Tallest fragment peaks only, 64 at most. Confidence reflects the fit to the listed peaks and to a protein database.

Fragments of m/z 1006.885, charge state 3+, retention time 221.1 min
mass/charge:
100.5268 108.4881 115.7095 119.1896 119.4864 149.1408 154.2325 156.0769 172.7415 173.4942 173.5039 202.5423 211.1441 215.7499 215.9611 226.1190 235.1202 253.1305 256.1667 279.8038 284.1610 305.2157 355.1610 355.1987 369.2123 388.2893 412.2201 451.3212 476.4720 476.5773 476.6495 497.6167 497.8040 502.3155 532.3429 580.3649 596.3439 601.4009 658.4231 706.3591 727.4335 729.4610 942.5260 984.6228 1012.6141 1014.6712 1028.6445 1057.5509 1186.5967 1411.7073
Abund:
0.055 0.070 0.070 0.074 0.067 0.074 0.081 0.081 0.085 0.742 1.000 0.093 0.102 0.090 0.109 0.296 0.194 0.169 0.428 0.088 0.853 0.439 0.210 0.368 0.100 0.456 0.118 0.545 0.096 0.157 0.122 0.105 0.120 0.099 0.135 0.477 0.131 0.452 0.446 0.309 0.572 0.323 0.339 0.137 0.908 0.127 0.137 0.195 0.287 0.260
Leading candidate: (ac)-AGLAGPAK(tmtpro)PSLALNPQEDSQFEK(tmtpro)
Confidence: 99%
PTMs: acetylation on the N-terminus, a TMTpro tag on K8 and a TMTpro tag on K23
Chemical formula: C122[13C]14H218N30[15N]4O42
Matched intensity: 62%
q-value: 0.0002
Taxon: Mus musculus
Precursor neutral mass: 3017.633 Da
Stretches of unproven order: A1-L3, P6-K8, P9-N14, P15-Q16, S19-Q20
Peak labels: 226.1190: PQ internal, 256.1667: a3, 284.1610: b3, 305.2157: whole tag, 355.1610: PQE internal, 355.1987: b4, 369.2123: PSLA internal, 412.2201: b5, 451.3212: y1, 497.8040: b8-H2O(2+), 580.3649: y2, 596.3439: PSLALN internal, 601.4009: PAK(tmtpro) internal, 658.4231: GPAK(tmtpro) internal, 706.3591: y9(2+), 727.4335: y3, 942.5260: y5, 984.6228: a8, 1012.6141: b8, 1057.5509: y6, 1186.5967: y7, 1411.7073: y9

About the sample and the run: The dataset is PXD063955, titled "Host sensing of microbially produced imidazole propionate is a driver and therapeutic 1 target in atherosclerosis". The sample was obtained from Mus musculus. The peptides result from digestion with trypsin. Note that the data were acquired on Orbitrap Fusion with HCD fragmentation.